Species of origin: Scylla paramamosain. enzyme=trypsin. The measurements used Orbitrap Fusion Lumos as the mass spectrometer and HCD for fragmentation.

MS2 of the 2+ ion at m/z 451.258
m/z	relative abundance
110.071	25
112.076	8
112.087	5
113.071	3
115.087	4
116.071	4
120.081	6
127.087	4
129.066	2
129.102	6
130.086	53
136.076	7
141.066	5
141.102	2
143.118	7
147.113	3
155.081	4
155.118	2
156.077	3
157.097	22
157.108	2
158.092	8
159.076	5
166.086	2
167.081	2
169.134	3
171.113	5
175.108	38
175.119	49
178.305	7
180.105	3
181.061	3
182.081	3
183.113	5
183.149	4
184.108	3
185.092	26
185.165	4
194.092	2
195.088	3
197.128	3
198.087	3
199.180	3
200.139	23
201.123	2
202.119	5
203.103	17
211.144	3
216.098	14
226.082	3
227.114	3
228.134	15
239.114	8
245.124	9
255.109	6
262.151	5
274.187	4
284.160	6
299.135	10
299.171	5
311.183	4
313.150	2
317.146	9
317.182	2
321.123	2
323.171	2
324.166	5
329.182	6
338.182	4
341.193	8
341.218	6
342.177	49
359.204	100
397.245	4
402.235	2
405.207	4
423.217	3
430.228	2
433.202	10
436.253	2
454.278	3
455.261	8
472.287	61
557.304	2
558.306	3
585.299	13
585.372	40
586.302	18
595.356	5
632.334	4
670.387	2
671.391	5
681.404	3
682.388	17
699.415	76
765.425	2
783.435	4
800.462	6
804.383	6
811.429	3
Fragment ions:
175.12 → y1
262.15 → y2
359.20 → y3
472.29 → y4
585.37 → y5
699.42 → y6
800.46 → y7
203.10 → b2
317.15 → b3
430.23 → b4
157.11 → y1-H2O
158.09 → y1-NH3
245.12 → y2-NH3
341.19 → y3-H2O
342.18 → y3-NH3
454.28 → y4-H2O
455.26 → y4-NH3
228.13 → y4-NH3++
681.40 → y6-H2O
682.39 → y6-NH3
783.44 → y7-NH3
185.09 → b2-H2O
299.14 → b3-H2O
175.11 → a2
402.24 → a4
183.15 → LP-CO internal
198.09 → TN-H2O internal
211.14 → LP internal
216.10 → TN internal
329.18 → TNL internal
341.22 → NLL internal
112.09 → R-NH3 immonium
Assignment: TTNLLPSR (prob. 0.99)
Mods: none; Chemical formula: C38H68N12O13; Bond coverage: 7 of 7; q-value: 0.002; Protein's organism: Scylla paramamosain; Measured neutral mass: 900.501 Da; Residues whose order the peaks leave open: none